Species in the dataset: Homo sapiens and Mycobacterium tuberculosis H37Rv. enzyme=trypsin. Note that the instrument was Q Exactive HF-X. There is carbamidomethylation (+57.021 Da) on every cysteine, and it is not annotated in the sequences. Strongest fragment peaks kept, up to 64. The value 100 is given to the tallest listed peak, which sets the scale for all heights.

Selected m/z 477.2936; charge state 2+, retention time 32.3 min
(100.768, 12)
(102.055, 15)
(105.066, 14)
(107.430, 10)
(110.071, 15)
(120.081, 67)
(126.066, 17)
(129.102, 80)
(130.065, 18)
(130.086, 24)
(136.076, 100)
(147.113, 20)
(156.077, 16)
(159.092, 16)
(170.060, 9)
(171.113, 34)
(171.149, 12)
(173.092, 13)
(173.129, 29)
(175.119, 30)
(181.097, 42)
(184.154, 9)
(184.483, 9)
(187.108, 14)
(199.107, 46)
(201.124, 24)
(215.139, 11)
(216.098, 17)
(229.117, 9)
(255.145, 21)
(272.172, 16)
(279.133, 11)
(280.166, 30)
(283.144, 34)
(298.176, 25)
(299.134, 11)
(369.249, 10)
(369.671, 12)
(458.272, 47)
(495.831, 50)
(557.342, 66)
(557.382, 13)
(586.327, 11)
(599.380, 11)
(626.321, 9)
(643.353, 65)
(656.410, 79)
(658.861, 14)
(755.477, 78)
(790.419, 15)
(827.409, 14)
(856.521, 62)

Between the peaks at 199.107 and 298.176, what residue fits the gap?
Between the peaks lies a gap of 99.069, matching valine (V), for which the residue mass is 99.068.

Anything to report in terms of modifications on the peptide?
None.

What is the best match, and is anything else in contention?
{"PTVVVSVPR": "99%"}

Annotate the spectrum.
175.119 y1 +R
272.172 y2 +P
458.272 y4 +SV
557.342 y5 +V
656.410 y6 +V
755.477 y7 +V
856.521 y8 +T
199.107 b2 +PT
298.176 b3 +V
255.145 y2-NH3
181.097 b2-H2O
280.166 b3-H2O
171.113 a2
173.129 internal TV-CO
187.108 internal VS
201.124 internal TV

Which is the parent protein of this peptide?
Long-chain-fatty-acid--CoA ligase FadD15 (fadD15, O53521, Mycobacterium tuberculosis), residues 270 to 278.

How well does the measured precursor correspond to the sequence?
The m/z calculates to 477.2926, so the error is +2.2 ppm.